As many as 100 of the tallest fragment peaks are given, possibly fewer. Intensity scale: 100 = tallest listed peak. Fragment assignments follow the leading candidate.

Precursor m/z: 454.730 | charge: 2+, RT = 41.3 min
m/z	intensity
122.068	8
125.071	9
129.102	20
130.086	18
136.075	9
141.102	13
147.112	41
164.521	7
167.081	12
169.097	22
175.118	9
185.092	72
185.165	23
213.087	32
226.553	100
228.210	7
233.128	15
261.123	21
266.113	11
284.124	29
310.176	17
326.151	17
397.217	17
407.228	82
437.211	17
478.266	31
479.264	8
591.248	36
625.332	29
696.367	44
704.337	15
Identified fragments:
  407.228 y3
  185.092 a2
  696.367 y6
  147.112 y1
  213.087 b2
  478.266 y4
  284.124 b3
  625.332 y5
  169.097 PA internal
  261.123 PY internal
  129.102 y1-18
  130.086 y1-17
  397.217 y7^2
  310.176 y2
  233.128 PY-28 internal
  141.102 PA-28 internal
  266.113 b3-18
  136.075 imm. Y
Sequence: DPAFAPYK (prob. 0.99)
Modified residues: none | Elemental formula: C44H61N9O12 | Calculated mass: 907.4440 Da | Share of listed intensity explained: 66% | Backbone bonds with an ion: 7 of 7 | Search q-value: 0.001 | Precursor neutral mass: 907.445 Da

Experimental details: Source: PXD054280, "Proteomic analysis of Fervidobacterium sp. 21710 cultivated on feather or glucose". Conditions of this sample: organism: Fervidobacterium sp; strain: DSM 21710; genome: CP126500. The proteins were cleaved with trypsin. The measurements were made on Orbitrap Exploris 480.